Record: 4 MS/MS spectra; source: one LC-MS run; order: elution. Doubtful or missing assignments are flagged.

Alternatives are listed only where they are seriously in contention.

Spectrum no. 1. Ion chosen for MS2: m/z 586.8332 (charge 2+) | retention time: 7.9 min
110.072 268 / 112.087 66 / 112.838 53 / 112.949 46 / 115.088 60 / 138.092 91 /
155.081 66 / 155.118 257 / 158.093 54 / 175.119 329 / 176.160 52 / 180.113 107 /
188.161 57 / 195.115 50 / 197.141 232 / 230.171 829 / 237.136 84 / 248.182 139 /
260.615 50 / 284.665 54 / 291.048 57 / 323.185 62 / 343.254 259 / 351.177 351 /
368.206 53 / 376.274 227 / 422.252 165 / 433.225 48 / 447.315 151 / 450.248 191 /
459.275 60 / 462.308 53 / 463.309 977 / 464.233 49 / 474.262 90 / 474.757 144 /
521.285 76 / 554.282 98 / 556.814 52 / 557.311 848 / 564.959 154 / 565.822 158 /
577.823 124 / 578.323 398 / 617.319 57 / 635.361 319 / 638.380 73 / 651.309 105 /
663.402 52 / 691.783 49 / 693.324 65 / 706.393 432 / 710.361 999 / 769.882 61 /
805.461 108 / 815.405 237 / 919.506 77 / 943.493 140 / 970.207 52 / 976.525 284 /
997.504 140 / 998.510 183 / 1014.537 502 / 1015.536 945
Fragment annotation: nothing assigned
Ranking: none found

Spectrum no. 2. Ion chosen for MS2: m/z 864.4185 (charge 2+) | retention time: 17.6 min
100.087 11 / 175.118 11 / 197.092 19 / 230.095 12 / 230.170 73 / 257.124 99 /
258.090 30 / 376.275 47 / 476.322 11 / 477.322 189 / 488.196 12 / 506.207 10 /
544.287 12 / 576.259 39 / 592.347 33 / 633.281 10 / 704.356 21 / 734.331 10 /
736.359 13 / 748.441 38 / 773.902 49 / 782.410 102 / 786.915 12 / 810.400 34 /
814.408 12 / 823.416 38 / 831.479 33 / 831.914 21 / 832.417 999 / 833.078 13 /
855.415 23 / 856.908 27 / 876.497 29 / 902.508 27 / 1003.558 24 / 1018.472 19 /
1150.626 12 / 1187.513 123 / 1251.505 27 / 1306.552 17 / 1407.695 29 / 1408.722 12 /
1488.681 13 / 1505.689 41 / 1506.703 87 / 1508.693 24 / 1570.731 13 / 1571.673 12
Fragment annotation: nothing assigned
Ranking: no peptide assigned

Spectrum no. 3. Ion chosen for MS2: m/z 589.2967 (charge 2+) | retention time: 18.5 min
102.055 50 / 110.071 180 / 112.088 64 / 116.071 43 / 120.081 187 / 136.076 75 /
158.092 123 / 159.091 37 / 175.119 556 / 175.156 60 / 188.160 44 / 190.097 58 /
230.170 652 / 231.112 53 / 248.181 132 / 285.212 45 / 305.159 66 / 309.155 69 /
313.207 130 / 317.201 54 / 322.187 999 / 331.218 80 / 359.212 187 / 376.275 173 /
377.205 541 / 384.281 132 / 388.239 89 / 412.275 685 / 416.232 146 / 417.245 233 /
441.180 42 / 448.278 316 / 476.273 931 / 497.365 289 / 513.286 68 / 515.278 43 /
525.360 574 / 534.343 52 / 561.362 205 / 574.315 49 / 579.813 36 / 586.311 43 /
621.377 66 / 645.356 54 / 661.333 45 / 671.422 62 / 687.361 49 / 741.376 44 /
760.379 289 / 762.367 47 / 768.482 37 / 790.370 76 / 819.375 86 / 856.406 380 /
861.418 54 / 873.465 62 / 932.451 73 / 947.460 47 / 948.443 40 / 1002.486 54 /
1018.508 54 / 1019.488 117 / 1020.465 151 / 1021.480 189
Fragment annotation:
175.119  y1 +R
322.187  y2 +F
819.375  y7
359.212  b1 +[+229.1629]-E
416.232  b2 +G
513.286  b3 +P
741.376  b5 +PM
856.406  b6 +D
158.092  y1-NH3
305.159  y2-NH3
331.218  a1
388.239  a2
441.180  internal PPMD
102.055  E immonium
112.088  R-NH3 immonium
120.081  F immonium
230.170  whole tag
Ranking:
- [+229.1629]-EGPPMDFR [85%]
Precursor mass error: -1.0 ppm; Explained intensity: 36%

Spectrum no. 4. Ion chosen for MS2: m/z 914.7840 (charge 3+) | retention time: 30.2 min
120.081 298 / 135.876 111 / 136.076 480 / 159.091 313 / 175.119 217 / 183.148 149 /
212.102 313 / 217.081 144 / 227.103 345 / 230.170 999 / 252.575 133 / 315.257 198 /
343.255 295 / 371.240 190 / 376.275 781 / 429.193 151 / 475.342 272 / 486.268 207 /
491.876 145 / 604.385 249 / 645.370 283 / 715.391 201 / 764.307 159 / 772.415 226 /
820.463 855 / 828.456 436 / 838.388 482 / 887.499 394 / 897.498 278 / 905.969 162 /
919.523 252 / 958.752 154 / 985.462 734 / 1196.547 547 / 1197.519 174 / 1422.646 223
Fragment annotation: nothing assigned
Ranking: no peptide assigned

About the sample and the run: Sample from Gallus gallus. The sample: strain: specific-pathogen-free chicken; material: bursa of Fabricius; fraction: 5. enzyme=trypsin. Spectra from Q Exactive Plus, fragmentation method HCD.